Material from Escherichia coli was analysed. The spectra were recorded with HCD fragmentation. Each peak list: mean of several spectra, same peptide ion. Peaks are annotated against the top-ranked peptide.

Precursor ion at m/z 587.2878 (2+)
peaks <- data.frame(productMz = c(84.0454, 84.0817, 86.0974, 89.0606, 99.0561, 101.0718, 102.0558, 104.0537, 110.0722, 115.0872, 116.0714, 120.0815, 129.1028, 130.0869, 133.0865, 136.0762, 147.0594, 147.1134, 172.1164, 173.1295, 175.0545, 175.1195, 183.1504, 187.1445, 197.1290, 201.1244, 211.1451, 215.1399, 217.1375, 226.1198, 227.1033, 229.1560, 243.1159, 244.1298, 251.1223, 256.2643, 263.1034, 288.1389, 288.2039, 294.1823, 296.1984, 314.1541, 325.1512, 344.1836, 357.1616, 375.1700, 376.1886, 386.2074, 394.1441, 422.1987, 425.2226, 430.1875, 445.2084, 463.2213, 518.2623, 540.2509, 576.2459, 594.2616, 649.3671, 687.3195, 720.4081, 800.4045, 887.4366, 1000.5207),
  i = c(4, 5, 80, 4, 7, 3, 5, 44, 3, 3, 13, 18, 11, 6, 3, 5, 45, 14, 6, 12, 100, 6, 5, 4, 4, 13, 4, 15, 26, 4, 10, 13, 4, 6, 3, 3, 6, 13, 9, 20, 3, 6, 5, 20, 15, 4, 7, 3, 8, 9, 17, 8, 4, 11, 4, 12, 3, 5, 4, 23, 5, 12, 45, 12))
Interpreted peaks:
84.0817,immonium K-NH3
86.0974,immonium L/I
104.0537,immonium M
120.0815,immonium F
129.1028,y1-H2O
130.0869,y1-NH3
147.1134,y1
294.1823,y2
376.1886,LFD internal
394.1441,FDM internal
425.2226,y3
463.2213,SLFD internal
540.2509,y4
687.3195,y5
800.4045,y6
887.4366,y7
1000.5207,y8
Top hit: [Acetyl]-MISLFDMFK
Est. probability: 0.99
Formula: C55H84N10O14S2
Monoisotopic mass: 1172.5610 Da
Cleavages seen: 8 of 8
Protein match: L-serine dehydratase 1 (sdaA, P16095)
Location: 1-9
Species: Escherichia coli
Residues the ladder does not order: none